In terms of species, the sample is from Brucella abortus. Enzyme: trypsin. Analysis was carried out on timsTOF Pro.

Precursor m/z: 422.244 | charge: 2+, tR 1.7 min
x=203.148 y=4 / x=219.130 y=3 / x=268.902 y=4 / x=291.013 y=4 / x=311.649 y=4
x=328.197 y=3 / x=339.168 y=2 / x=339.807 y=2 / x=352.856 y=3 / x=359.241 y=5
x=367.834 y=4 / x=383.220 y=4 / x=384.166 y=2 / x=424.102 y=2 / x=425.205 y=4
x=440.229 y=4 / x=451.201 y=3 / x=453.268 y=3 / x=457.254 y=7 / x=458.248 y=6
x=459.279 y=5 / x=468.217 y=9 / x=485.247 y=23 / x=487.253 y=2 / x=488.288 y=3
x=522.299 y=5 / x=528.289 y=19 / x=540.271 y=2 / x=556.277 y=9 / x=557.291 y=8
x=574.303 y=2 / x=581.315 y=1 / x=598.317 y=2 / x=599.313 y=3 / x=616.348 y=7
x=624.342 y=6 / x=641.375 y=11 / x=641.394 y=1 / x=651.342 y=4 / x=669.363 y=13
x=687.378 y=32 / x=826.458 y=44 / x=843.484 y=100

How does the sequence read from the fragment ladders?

The precursor, m/z 422.244 with charge state 2+, has neutral mass 842.473 Da.

The y series goes from the C-terminus, and its starting value is water plus a proton (19.018):
y 359.241: +340.223 = a gap that this step does not resolve
y 488.288: +129.047 = E
y 616.348: +128.060 = Q
y 687.378: +71.030 = A
Delta mass, final y ion to intact peptide (MH+): 156.10 = R

Series: b; read from: N-terminus; start: a proton (1.007):
b 485.247: +484.240 = a gap that this step does not resolve
b 556.277: +71.030 = A
b 669.363: +113.086 = L/I
MH+ less water exceeds the last b ion by 156.11, corresponding to R

Matched to RAQEALR, 842.472 Da calc. The steps do not tell L from I, so the letters chosen there are not shown by the ladders.

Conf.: 99%
Ions assigned:
ion	m/z
y3	359.241
a4	457.254
b4-NH3	468.217
b4	485.247
y4	488.288
a5	528.289
b5	556.277
y5-NH3	599.313
y5	616.348
a6	641.375
b6	669.363
y6	687.378
precursor	843.484